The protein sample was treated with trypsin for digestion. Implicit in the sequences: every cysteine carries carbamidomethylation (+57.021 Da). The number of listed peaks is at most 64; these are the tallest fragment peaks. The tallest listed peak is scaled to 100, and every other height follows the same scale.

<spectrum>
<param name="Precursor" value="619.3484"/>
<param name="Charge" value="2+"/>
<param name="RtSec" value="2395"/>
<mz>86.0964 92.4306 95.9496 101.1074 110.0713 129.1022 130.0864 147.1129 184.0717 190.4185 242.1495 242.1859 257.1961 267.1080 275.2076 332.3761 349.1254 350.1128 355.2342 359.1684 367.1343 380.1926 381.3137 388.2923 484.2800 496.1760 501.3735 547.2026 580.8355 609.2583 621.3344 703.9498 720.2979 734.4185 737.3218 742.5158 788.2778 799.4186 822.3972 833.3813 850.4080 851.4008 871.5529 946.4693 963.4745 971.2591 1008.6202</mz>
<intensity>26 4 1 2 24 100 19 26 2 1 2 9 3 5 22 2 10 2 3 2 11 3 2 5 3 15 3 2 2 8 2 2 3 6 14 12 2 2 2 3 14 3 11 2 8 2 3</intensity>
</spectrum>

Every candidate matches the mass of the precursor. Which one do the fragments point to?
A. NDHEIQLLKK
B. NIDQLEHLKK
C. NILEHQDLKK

Which one? A, NDHEIQLLKK.

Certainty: 99%
Fragment ions: y1-H2O = 129.10; y1 = 147.11; L/I immonium = 86.10; H immonium = 110.07; y2 = 275.21; y1-NH3 = 130.09; b4 = 496.18; b7 = 850.41; b6 = 737.32; y6 = 742.52; b3 = 367.13; y7 = 871.55; b3-H2O = 349.13; internal-LK = 242.19; b5 = 609.26; b8 = 963.47; internal-HE = 267.11; y3 = 388.29; y4 = 501.37; y2-H2O = 257.20; b6-NH3 = 720.30; internal-IQL = 355.23; internal-HEI = 380.19; y8 = 1008.62; b7-NH3 = 833.38; b8-NH3 = 946.47; K immonium = 101.11; internal-IQ = 242.15; b3-NH3 = 350.11